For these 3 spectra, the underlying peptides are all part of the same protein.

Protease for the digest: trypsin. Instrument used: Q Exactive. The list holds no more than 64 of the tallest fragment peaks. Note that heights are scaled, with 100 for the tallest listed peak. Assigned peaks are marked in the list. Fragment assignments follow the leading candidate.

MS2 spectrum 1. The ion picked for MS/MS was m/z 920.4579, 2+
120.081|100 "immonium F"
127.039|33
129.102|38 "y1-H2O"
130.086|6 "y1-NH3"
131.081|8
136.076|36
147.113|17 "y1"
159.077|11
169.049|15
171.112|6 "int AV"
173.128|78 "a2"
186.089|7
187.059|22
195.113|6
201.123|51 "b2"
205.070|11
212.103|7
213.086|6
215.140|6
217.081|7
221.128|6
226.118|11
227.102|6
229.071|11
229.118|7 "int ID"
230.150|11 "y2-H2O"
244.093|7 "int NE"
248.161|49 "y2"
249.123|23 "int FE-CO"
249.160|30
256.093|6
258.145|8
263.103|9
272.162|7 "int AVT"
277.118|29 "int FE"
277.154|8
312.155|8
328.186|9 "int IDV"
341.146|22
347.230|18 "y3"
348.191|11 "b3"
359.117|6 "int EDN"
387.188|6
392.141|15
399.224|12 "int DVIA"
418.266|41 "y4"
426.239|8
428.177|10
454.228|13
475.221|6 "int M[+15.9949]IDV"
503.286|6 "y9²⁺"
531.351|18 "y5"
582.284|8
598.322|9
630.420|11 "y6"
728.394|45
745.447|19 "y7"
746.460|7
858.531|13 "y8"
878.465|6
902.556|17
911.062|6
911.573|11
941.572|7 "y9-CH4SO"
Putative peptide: SIFEDNEM[+15.9949]IDVIAVTK
Estimated confidence: 0.99

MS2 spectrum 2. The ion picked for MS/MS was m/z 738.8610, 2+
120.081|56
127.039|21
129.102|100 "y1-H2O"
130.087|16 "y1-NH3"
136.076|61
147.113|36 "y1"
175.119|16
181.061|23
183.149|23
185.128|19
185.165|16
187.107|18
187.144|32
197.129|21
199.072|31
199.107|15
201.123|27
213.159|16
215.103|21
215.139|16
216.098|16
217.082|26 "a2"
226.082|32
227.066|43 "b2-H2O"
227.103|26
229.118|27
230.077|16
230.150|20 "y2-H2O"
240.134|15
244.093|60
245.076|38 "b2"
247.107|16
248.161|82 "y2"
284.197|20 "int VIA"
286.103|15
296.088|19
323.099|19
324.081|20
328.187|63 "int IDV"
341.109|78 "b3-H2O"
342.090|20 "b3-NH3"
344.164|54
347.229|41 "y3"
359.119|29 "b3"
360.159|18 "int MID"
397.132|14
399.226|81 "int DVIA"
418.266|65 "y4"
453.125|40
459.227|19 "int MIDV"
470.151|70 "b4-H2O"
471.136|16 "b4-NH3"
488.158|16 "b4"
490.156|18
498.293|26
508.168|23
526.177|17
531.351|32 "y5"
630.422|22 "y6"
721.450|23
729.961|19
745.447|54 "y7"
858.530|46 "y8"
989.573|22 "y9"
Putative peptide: EDNEMIDVIAVTK
Estimated confidence: 0.90

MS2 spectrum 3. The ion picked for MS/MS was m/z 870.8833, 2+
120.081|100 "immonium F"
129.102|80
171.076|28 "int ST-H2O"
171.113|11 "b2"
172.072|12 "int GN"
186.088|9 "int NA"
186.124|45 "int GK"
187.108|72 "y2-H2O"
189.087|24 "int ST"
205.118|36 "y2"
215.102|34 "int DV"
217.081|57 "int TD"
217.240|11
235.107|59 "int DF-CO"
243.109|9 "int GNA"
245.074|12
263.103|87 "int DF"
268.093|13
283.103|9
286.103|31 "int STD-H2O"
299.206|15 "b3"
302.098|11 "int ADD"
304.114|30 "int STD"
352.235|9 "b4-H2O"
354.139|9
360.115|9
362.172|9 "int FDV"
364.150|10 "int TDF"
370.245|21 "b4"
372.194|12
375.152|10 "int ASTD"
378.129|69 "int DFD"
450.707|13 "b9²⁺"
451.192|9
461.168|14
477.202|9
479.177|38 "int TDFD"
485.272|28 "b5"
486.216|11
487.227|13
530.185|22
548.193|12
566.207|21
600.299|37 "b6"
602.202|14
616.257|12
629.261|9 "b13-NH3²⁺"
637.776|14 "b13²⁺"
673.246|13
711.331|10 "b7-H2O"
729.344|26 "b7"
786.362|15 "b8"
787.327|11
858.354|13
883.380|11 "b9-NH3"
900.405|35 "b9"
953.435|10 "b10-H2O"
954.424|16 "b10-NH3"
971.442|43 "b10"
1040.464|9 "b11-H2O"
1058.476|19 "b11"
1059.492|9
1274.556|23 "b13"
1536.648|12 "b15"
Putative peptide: IGKADDEGNASTDFDVS
Estimated confidence: 0.99

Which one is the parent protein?
Large ribosomal subunit protein uL3 (AA0117_g3073, A0A177D6A5, Alternaria alternata).

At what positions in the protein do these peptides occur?
SIFEDNEMIDVIAVTK (208-223), EDNEMIDVIAVTK (211-223), IGKADDEGNASTDFDVS (286-302).

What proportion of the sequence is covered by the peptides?
Covered: 33 of 392 residues = 8%.